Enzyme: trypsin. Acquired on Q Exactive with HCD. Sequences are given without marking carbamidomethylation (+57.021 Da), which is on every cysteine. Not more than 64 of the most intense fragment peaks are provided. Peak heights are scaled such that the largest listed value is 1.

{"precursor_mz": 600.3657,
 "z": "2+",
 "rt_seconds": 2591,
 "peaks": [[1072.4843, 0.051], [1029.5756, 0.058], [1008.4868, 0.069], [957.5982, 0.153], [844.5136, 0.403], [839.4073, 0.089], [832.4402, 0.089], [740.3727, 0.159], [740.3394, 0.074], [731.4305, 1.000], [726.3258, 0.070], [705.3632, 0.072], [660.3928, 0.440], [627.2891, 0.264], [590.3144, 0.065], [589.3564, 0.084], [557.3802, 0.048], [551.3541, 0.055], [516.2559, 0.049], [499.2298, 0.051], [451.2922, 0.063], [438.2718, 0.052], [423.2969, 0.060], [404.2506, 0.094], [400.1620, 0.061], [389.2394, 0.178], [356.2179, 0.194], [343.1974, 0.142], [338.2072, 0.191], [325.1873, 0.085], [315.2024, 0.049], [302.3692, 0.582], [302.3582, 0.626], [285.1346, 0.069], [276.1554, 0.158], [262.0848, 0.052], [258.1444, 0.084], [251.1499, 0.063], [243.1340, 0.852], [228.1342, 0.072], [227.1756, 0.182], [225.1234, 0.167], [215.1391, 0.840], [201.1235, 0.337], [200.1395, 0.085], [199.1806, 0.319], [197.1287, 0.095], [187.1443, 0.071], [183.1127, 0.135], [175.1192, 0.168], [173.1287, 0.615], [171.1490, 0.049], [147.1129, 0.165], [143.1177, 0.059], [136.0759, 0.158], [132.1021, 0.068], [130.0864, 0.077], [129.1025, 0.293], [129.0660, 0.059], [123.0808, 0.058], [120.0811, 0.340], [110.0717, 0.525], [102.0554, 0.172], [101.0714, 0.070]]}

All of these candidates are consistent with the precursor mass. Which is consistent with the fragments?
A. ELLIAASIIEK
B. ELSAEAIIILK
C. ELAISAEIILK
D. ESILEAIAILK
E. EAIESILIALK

A, which is ELLIAASIIEK. Number of matched b and y ions: 10 for A, 3 for B, 3 for C, 1 for D and 1 for E.

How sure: almost certain
Explained peaks:
a1 102.0554
y1-H2O 129.1025
y1-NH3 130.0864
y1 147.1129
internal-SI-CO 173.1287
internal-SI-H2O 183.1127
internal-LL-CO 199.1806
internal-SI 201.1235
a2 215.1391
b2-H2O 225.1234
internal-LL 227.1756
b2 243.1340
y2-H2O 258.1444
y2 276.1554
b3-H2O 338.2072
internal-IAAS 343.1974
b3 356.2179
y3 389.2394
b4-H2O 451.2922
y5 589.3564
y6 660.3928
y7 731.4305
y8 844.5136
y9 957.5982